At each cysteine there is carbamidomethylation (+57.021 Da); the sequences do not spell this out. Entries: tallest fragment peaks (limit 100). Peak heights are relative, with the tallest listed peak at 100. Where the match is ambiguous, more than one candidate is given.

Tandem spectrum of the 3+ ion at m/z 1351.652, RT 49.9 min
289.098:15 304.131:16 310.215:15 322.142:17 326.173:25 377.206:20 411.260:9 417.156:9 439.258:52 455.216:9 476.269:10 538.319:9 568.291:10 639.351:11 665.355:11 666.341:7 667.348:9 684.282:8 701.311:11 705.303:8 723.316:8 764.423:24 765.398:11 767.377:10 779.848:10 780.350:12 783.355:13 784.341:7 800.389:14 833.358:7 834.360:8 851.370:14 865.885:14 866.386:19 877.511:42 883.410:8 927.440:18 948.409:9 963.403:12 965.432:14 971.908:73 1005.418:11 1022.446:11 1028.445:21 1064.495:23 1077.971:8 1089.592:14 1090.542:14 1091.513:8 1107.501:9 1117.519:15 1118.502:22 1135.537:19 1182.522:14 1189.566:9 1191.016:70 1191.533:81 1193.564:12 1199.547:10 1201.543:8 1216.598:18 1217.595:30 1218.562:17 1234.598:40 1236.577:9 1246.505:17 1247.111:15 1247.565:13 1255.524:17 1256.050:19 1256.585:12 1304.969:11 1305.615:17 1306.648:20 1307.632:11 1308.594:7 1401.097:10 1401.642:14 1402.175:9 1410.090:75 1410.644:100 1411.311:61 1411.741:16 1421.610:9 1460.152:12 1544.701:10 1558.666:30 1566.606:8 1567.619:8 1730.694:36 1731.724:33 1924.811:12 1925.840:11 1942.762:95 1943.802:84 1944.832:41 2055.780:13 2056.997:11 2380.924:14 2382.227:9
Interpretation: YASICQQNGLVPIVEPEVIPDGDHDLEHCQYVTEK
Match probability: 99%
Other possibilities: -
PTMs: only the fixed ones; Intensity explained: 38%; Bond coverage: 18 of 34; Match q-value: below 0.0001; Taxon: Homo sapiens; Neutral mass: 4051.934 Da
Peak annotations:
ion	m/z
y16++	971.908
y20++	1191.016
internal PIVE	439.258
b11	1234.598
y12	1558.666
internal VEP	326.173
y8	1064.495
b10-NH3	1118.502
y17++	1028.445
y3	377.206
b10	1135.537
y14++ iso1	866.386
y7	927.440
b11-H2O	1216.598
b3	322.142
b3-H2O	304.131
internal LVP	310.215
b10-H2O	1117.519
b8	965.432
b7	851.370
y20-NH3++	1182.522
y14++	865.885
y24-NH3++	1401.642
y16-H2O	1924.811
y12++ iso1	780.350
y16-NH3++	963.403
b24-H2O++	1307.632
b9	1022.446
b9-NH3	1005.418
internal PIVEPE	665.355
y4	476.269
y12++	779.848
internal CQQ	417.156
y7-H2O++	455.216
y11	1421.610
y18++	1077.971
b6	723.316
b7-NH3	834.360
b6-H2O	705.303
b7-H2O	833.358

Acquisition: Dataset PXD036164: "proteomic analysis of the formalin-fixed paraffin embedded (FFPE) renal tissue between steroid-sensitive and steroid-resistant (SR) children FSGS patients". Sample source (organism): Homo sapiens. Pediatric focal segmental glomerulosclerosis patients were compared by steroid response to find proteins and pathways linked to steroid resistance. Formalin-fixed paraffin-embedded renal biopsies from steroid-sensitive and steroid-resistant patients were profiled by label-free LC-MS/MS proteomics. Sample conditions: material: kidney biopsy, formalin-fixed paraffin-embedded; clinical group: focal segmental glomerulosclerosis (children). The protease used was trypsin. Data were collected with HCD fragmentation on Q Exactive HF.